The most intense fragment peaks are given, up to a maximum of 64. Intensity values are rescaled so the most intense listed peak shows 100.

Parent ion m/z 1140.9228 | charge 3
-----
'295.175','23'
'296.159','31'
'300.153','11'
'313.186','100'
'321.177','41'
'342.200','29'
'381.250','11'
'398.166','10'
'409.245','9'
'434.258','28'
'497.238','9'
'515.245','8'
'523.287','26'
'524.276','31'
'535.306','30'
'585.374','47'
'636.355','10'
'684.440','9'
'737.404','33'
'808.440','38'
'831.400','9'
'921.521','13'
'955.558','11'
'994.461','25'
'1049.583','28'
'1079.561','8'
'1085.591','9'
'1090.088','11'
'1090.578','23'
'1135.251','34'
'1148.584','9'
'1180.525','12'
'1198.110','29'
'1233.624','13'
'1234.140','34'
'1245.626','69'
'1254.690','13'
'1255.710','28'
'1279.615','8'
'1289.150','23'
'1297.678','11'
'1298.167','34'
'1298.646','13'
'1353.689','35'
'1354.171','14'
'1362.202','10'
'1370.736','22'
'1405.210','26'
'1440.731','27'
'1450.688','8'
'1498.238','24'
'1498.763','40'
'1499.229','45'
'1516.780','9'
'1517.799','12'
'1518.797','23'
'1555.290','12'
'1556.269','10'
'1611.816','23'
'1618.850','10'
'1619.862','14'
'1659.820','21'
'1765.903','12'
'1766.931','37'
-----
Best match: QALLDASQQATDEDVFREQLLQIATTTLSSK
Estimated probability: 0.99
Modifications: none
Formula: C146H242N40O54
Calculated mass: 3419.7420 Da
Mass error: +1.3 ppm
Explained intensity: 51%
Cleavages seen: 16 of 30
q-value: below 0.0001
Protein match: CCT-beta (PTTT1_LOCUS20717, A0A8J9S5J9)
Peak assignments: 295.175: b3-H2O | 296.159: b3-NH3 | 300.153: internal-LDA | 313.186: b3 | 321.177: y3 | 342.200: internal-LLD | 409.245: b4-NH3 | 434.258: y4 | 523.287: b5-H2O | 524.276: b5-NH3 | 535.306: y5 | 636.355: y6 | 737.404: y7 | 808.440: y8 | 921.521: y9 | 1049.583: y10 | 1090.088: y19(2+) | 1135.251: precursor-NH3(3+) | 1198.110: y21(2+) | 1233.624: y22(2+) | 1289.150: y23-NH3(2+) | 1297.678: y23(2+) | 1298.167: b23-H2O(2+) | 1298.646: b23-NH3(2+) | 1405.210: y25(2+) | 1440.731: y26(2+) | 1498.238: y27(2+)
Probable second peptide in the scan: EASQVFTFDGLEGDVVPSLLR/2 at m/z 1140.08, with 515.245: b5 | 585.374: y5 | 684.440: y6 | 955.558: y9

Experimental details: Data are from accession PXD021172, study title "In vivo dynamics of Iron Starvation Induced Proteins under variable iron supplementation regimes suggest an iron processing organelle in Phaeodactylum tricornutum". Sample from Phaeodactylum tricornutum. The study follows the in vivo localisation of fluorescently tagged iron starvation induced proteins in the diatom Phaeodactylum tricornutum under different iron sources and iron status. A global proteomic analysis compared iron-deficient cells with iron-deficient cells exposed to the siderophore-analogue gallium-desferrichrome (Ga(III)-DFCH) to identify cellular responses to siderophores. Recorded for this sample: material: cells. Digestion: trypsin. Which instrument? Q Exactive Plus.